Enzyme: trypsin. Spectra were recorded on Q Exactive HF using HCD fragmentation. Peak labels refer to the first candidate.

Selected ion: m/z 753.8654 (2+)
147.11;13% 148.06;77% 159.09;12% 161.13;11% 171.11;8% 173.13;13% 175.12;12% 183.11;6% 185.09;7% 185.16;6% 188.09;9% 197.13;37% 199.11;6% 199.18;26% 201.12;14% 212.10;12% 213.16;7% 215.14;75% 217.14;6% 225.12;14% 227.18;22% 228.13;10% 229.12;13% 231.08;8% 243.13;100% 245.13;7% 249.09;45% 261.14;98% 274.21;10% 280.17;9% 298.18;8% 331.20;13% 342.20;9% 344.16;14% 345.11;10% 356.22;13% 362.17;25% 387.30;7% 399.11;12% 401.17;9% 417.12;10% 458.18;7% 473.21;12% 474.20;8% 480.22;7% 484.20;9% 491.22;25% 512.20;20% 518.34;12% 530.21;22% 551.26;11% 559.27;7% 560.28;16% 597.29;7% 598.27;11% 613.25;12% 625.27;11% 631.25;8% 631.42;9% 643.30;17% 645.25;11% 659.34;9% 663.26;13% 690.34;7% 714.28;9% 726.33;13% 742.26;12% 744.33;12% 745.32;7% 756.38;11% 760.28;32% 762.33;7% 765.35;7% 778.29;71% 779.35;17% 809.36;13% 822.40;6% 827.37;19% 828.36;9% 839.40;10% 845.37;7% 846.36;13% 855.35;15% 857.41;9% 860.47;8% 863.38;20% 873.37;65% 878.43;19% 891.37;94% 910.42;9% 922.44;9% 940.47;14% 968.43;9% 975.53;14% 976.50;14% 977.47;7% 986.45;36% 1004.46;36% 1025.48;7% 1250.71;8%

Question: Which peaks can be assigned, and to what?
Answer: y1 (148.06), y2 (261.14), b2 (249.09), b3 (362.17), b4 (491.22), b6 (663.26), b7 (778.29), b8 (891.37), b9 (1004.46), y2-H2O (243.13), b2-CH4SO (185.09), b2-H2O (231.08), b3-CH4SO (298.18), b3-H2O (344.16), b4-H2O (473.21), b6-H2O (645.25), b7-H2O (760.28), b8-CH4SO (827.37), b8-H2O (873.37), b9-H2O (986.45), a8 (863.38), int. TL-H2O (197.13), int. LI-CO (199.18), int. DL-CO (201.12), int. TL (215.14), int. LI (227.18), int. DL (229.12), int. DLI (342.20), int. ILE (356.22), int. GDDL (401.17), int. EGDD (417.12)

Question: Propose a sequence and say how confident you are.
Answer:
1) M[+15.9949]TLEGDDLILEIE	confident